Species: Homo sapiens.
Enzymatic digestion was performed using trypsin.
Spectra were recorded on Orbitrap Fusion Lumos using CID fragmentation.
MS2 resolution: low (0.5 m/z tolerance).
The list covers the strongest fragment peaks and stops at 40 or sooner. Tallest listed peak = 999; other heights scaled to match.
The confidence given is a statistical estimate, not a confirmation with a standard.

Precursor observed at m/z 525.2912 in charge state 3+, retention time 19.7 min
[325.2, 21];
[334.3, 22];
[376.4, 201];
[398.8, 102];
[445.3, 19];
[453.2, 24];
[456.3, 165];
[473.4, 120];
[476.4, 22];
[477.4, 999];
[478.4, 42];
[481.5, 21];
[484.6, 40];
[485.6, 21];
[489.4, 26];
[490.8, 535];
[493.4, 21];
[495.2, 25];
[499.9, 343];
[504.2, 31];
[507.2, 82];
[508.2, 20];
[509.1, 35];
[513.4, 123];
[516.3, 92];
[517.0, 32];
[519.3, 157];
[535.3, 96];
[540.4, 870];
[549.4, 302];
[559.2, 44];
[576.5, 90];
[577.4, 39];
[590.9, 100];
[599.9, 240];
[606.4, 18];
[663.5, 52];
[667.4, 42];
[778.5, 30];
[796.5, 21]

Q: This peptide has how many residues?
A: Length: 10 residues.

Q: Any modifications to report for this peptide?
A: Yes. What should be reported: a TMT 6/10/11-plex tag on the N-terminus and a TMT 6/10/11-plex tag on K10.

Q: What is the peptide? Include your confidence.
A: [+229.1629]-HNSVEDSVTK[+229.1629]
Match confidence: high

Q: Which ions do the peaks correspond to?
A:
y1: 376.4
y2: 477.4
y3: 576.5
y4: 663.5
y5: 778.5
b4: 667.4
b4++: 334.3
b5: 796.5
b5++: 398.8
b6++: 456.3
b7++: 499.9
b8++: 549.4
b9++: 599.9
b7-H2O++: 490.8
b9-H2O++: 590.9
a3: 540.4
parent-H2O+++: 519.3
y2 isotope: 478.4
y3 isotope: 577.4

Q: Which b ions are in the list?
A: b4, b5, b6, b7, b8 and b9.